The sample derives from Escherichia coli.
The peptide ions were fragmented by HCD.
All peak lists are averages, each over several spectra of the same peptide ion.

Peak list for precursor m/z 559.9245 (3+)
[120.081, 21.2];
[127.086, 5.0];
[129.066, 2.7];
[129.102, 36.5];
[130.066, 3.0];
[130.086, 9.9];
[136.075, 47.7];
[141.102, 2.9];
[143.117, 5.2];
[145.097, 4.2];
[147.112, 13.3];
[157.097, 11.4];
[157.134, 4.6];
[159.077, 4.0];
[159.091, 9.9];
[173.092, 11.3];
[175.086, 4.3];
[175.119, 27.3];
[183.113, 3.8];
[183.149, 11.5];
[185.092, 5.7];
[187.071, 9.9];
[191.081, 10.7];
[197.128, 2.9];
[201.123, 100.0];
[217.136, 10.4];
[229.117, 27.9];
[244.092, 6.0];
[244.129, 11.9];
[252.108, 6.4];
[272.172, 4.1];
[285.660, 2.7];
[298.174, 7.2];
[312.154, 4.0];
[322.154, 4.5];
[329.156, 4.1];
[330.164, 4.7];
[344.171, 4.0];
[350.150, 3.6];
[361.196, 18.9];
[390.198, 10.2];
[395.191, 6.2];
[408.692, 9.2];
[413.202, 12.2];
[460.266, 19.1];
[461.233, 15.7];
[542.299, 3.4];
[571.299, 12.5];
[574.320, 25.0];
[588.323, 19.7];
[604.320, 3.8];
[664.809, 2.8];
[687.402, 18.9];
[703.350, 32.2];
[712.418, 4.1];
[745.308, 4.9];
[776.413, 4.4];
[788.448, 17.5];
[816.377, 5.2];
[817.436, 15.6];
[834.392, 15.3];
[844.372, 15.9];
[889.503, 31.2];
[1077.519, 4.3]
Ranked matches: {"YWNHSGVMDQVWR": 0.99}
Molecular formula: C76H104N22O20S; Backbone bonds with an ion: 9 of 12; Source protein: LPS-assembly protein LptD (lptD, P31554); Position in protein: 314-326; Species: Escherichia coli
Interpreted peaks: 136.08 [immonium Y]; 703.35 [y(5)]; 175.12 [y(1)]; 588.32 [y(4)]; 460.27 [y(3)]; 361.20 [y(2)]; 844.37 [b(7)]; 834.39 [y(6)]; 571.30 [y(4)-NH3]; 244.13 [internal SGV]; 159.09 [immonium W]; 408.69 [y(6)-H2O(2+)]; 816.38 [y(6)-H2O]; 745.31 [b(6)]; 322.15 [a(2)]; 1077.52 [y(9)]; 344.17 [y(2)-NH3]; 350.15 [b(2)]; 664.81 [y(11)(2+)]